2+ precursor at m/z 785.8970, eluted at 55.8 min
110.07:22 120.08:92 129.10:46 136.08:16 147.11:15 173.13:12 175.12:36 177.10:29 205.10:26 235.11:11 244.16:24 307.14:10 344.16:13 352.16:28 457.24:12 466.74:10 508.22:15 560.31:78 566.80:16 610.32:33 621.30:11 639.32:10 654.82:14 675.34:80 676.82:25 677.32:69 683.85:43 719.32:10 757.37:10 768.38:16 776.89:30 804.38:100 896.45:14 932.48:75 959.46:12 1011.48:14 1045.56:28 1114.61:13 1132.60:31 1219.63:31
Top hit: GFFSSLKEN[+0.9840]GSQLR (99%)
Modified residues: deamidation on N9 | Molecular formula: C69H107N19O23 | Calculated mass: 1569.7787 Da | Intensity explained: 71% | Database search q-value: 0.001 | Source protein: Endoplasmic reticulum aminopeptidase 1 (Erap1, Q9EQH2) | Location: 882-895 | Organism: Mus musculus | Measured neutral mass: 1569.779 Da
Fragment matches: {"F immonium": 120.08, "y1": 175.12, "a2": 177.10, "b2": 205.10, "internal FS": 235.11, "b3": 352.16, "y8^2+": 466.74, "b5-18": 508.22, "y5": 560.31, "y10^2+": 566.80, "y11^2+": 610.32, "b6-18": 621.30, "b6": 639.32, "y6": 675.34, "y12^2+": 683.85, "precursor-18^2+": 776.89, "y7": 804.38, "b8": 896.45, "y8": 932.48, "b9": 1011.48, "y9": 1045.56, "y10": 1132.60, "y11": 1219.63}

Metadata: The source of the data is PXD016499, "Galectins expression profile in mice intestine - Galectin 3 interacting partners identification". Material from Mus musculus was analysed. Conditions of this sample: strain: C57BL/6; material: jejunum enterocytes. Peptides were generated by digestion with trypsin. Which fragmentation method? HCD.